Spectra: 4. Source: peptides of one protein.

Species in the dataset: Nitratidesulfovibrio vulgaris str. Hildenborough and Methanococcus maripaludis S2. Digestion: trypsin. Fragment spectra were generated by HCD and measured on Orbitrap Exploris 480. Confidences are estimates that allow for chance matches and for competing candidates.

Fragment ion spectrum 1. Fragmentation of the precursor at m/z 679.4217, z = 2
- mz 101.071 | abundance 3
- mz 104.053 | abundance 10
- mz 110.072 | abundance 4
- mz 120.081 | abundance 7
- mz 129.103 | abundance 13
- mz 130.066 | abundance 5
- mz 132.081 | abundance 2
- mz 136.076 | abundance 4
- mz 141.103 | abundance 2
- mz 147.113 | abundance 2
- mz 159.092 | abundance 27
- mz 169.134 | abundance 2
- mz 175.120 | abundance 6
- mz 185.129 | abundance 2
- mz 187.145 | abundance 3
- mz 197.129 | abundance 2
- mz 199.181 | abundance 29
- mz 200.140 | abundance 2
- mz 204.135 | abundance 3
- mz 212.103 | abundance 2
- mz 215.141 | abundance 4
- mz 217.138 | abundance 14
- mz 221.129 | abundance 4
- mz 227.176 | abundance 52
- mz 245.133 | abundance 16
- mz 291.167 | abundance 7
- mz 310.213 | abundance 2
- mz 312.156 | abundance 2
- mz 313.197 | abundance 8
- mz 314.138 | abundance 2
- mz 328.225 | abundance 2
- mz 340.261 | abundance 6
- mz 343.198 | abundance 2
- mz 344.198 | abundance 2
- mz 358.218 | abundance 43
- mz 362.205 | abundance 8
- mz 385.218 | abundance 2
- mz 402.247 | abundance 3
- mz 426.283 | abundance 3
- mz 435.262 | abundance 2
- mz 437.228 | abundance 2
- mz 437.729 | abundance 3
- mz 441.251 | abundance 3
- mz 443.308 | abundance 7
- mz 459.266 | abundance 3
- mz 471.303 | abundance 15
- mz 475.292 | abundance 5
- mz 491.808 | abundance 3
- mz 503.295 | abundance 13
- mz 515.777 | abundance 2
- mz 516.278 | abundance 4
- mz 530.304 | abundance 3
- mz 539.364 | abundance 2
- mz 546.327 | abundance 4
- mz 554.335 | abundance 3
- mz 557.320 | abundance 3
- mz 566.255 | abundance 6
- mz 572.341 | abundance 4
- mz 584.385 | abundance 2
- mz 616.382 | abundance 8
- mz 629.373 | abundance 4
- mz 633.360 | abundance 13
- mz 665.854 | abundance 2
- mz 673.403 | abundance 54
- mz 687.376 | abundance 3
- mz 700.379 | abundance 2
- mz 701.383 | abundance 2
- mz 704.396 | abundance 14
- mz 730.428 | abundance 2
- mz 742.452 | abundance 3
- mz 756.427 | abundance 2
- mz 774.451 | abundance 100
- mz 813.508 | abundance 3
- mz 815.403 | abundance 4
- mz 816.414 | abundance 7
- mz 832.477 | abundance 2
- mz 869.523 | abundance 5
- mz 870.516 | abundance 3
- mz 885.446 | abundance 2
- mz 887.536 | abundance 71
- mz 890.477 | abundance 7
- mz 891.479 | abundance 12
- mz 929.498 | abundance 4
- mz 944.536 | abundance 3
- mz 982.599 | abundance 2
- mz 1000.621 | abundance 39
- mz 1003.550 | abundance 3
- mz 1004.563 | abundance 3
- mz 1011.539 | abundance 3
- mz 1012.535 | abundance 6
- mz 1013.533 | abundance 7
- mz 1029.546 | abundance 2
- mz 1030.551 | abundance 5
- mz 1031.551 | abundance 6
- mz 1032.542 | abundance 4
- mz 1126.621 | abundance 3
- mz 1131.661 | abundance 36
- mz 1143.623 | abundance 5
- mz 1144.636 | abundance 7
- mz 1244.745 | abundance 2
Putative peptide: LLMLLTGITNIR
Probability correct: 0.99
Close rivals: none
Fragment ions:
y1	175.120
y3	402.247
y4	503.295
y5	616.382
y6	673.403
y7	774.451
y8	887.536
y9	1000.621
y10	1131.661
y11	1244.745
b2	227.176
b3	358.218
b4	471.303
b5	584.385
b7	742.452
y3-NH3	385.218
y8-H2O	869.523
y8-NH3	870.516
y8-H2O^2	435.262
y9-H2O^2	491.808
a2	199.181
a4	443.308
int LT-CO	187.145
int LT-H2O	197.129
int LT	215.141
int LM-CO	217.138
int LM	245.133
int LLT-H2O	310.213
int LLT	328.225
int MLLT	459.266
immonium M	104.053
Looks chimeric with: KAMLQQDLTLWASAIASGK/3 at m/z 678.04, with y1 147.113, b2 200.140, y2 204.135, y3 291.167, y4 362.205, y5 475.292, y6 546.327, y7 633.360, y8 704.396, y9 890.477, b9 1029.546

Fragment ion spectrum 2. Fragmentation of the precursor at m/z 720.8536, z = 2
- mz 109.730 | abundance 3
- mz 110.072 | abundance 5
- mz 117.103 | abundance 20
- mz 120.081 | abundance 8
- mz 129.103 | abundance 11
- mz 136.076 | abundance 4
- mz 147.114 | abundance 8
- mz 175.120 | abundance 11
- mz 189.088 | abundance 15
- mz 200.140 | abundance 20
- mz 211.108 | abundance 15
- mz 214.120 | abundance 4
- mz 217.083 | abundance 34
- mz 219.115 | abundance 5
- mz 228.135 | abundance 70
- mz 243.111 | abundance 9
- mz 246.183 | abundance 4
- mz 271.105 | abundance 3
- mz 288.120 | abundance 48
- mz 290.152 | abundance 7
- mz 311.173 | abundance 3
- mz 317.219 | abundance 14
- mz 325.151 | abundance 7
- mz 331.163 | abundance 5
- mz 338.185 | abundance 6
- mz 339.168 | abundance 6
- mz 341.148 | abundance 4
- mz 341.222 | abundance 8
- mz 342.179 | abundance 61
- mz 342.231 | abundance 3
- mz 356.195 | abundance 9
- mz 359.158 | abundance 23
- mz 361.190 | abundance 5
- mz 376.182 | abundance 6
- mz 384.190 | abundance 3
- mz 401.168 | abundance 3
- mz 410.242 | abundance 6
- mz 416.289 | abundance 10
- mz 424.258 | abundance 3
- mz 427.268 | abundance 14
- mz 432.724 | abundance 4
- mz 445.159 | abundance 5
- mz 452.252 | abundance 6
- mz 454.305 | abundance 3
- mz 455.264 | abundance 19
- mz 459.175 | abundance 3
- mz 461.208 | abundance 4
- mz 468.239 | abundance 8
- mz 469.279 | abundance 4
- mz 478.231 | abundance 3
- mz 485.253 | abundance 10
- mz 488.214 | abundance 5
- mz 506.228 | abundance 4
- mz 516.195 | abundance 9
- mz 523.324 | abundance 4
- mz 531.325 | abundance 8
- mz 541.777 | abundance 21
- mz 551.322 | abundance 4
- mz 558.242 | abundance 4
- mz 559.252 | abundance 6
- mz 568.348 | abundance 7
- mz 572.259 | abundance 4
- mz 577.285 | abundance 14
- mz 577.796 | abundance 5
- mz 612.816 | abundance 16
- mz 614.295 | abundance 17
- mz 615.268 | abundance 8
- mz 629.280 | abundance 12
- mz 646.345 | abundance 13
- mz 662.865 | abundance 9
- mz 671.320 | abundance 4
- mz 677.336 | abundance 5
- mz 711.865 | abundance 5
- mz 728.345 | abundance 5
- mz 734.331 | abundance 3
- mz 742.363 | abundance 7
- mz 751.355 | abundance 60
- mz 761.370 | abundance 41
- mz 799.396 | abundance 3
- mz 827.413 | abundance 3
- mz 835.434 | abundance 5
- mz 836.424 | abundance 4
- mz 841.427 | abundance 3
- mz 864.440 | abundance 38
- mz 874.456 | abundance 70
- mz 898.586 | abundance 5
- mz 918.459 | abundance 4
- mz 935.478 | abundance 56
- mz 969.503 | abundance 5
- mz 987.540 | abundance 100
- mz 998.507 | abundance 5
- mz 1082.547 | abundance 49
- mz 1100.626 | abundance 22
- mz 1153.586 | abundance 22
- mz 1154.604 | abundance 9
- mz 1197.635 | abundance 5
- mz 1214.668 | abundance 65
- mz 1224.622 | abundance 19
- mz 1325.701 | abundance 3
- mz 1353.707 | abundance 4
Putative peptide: SEAAFAIHEFYR
Probability correct: 0.99
Close rivals: none
Fragment ions:
y1	175.120
y2	338.185
y3	485.253
y4	614.295
y5	751.355
y6	864.440
y6^2	432.724
y7	935.478
y7^2	468.239
y8	1082.547
y8^2	541.777
y9	1153.586
y10	1224.622
y10^2	612.816
y11^2	677.336
b2	217.083
b3	288.120
b4	359.158
b5	506.228
b8	827.413
y5-NH3	734.331
y7-NH3	918.459
b4-H2O	341.148
b5-H2O	488.214
b6-H2O	559.252
a2	189.088
a4	331.163
a5	478.231
int AAF	290.152
int AAFA	361.190
immonium H	110.072
immonium F	120.081
immonium Y	136.076
Looks chimeric with: VQNILIDDDVAVK/2 at m/z 721.41, with y1 147.114, b2 228.135, y2 246.183, y3 317.219, b3 342.179, y4 416.289, b4 455.264, b5 568.348, y6 646.345, y7 761.370, y8 874.456, y9 987.540, y10 1100.626, y11 1214.668

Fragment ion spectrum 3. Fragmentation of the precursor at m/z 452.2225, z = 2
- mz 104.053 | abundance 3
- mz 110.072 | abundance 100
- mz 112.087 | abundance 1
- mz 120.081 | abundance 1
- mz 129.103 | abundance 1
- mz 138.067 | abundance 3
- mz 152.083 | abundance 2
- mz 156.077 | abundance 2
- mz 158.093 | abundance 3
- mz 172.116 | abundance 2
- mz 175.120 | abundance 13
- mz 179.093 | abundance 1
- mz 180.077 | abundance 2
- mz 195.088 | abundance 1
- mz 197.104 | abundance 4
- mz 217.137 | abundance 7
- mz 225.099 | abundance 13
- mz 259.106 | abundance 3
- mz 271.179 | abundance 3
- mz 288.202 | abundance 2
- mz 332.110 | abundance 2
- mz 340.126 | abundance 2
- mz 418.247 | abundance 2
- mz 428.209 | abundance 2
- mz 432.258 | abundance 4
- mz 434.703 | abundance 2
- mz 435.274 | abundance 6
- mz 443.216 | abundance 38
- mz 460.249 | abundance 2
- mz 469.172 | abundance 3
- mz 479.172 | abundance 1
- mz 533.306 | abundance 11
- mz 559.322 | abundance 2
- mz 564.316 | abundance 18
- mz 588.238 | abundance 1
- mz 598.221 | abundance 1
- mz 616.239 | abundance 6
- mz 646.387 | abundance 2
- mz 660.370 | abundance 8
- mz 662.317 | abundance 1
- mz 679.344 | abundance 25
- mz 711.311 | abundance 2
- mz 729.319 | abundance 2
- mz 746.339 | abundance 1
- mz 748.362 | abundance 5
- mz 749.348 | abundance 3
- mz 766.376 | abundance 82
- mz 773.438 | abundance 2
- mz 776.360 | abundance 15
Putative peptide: HSDEFLR
Probability correct: 0.99
Close rivals: none
Fragment ions:
y1	175.120
y2	288.202
y3	435.274
y4	564.316
y5	679.344
y6	766.376
b2	225.099
b3	340.126
b4	469.172
b5	616.239
b6	729.319
y1-NH3	158.093
y2-NH3	271.179
y3-NH3	418.247
y5-NH3	662.317
y6-H2O	748.362
y6-NH3	749.348
b6-H2O	711.311
a2	197.104
p-H2O^2	443.216
int SDE	332.110
immonium H	110.072
immonium R-NH3	112.087
immonium F	120.081

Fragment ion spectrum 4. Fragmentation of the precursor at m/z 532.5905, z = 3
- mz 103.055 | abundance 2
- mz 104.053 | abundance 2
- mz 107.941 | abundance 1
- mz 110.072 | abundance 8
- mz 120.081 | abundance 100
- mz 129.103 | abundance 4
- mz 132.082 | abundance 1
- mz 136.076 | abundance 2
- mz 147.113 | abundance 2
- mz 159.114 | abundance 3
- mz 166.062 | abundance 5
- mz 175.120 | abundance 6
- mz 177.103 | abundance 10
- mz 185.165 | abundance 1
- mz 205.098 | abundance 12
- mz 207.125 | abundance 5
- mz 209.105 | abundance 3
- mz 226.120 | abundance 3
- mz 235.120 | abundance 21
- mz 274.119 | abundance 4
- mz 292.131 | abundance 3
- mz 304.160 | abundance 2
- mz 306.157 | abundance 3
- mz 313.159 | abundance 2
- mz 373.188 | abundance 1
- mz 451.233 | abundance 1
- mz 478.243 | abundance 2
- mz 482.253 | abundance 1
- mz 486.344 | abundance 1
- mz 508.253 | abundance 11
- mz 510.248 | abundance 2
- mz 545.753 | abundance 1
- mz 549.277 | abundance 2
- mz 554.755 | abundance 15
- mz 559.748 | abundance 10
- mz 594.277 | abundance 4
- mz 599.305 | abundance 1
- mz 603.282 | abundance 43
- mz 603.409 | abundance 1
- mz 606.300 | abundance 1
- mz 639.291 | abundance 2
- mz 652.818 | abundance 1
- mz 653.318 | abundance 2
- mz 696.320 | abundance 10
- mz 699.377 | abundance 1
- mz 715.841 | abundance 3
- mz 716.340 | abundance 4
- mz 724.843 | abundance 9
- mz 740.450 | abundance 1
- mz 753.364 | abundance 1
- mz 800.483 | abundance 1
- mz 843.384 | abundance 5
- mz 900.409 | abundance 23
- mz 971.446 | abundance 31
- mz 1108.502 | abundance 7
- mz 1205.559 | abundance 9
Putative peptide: FGSVPHAGFGMGFER
Probability correct: 0.99
Close rivals: none
Fragment ions:
y1	175.120
y2	304.160
y3	451.233
y3^2	226.120
y4	508.253
y5	639.291
y6	696.320
y7	843.384
y8	900.409
y9	971.446
y10	1108.502
y10^2	554.755
y11	1205.559
y11^2	603.282
y12^2	652.818
y14^2	724.843
b2	205.098
b3	292.131
b6^2	313.159
b8	753.364
y10-H2O^2	545.753
y11-H2O^2	594.277
y14-H2O^2	715.841
b3-H2O	274.119
b4-H2O	373.188
a2	177.103
int PH-CO	207.125
int HA	209.105
int PH	235.120
int PHA	306.157
int PHAGF	510.248
immonium M	104.053
immonium H	110.072
immonium F	120.081
y12^2 M+1	653.318
y14-H2O^2 M+1	716.340

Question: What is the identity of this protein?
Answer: Asparagine--tRNA ligase (asnS, Q72G53, Nitratidesulfovibrio vulgaris).

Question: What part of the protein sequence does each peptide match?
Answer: HSDEFLR (112-118), SEAAFAIHEFYR (138-149), FGSVPHAGFGMGFER (421-435), LLMLLTGITNIR (436-447).

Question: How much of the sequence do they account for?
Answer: Residue count: 46 covered of 461 total (10%).